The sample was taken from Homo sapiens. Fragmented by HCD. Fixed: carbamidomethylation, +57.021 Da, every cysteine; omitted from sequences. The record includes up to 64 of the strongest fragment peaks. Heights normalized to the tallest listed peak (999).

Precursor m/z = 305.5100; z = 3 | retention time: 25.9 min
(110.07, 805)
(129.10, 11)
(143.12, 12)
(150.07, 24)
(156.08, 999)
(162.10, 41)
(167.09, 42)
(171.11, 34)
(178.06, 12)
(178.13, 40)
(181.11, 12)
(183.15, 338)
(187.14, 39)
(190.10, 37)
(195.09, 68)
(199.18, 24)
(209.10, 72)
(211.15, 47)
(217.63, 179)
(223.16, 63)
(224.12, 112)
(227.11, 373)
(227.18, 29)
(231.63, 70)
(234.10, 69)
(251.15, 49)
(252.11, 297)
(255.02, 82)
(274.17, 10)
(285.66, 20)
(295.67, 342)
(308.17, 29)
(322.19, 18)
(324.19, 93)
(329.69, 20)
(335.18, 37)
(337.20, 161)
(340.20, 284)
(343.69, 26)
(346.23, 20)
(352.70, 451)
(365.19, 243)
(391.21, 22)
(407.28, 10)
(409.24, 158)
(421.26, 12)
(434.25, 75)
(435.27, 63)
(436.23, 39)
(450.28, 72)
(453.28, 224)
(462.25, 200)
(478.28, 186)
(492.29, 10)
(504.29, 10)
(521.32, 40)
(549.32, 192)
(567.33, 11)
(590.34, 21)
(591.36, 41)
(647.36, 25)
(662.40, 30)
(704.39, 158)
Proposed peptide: PIGGHILAH, probability 0.90
Modified residues: none
Molecular formula: C42H67N13O10
Error: -5.7 ppm
Cleavages seen: 8 of 8
Protein's organism: Homo sapiens
Measured neutral mass: 913.508 Da
Matched peaks: 110.07 imm. H | 143.12 internal IG-CO | 156.08 y1 | 167.09 internal GH-CO | 171.11 internal IG | 183.15 a2 | 195.09 internal GH | 199.18 internal IL-CO | 209.10 y2-H2O | 211.15 b2 | 223.16 internal HI-CO | 227.11 y2 | 227.18 internal IL | 231.63 b5²⁺ | 251.15 internal HI | 252.11 internal GGH | 295.67 y5²⁺ | 308.17 internal GHI | 322.19 y3-H2O | 324.19 y6²⁺ | 340.20 y3 | 352.70 y7²⁺ | 365.19 internal IGGH | 409.24 y8²⁺ | 421.26 internal GHIL | 434.25 a5 | 453.28 y4 | 462.25 b5 | 590.34 y5 | 647.36 y6 | 704.39 y7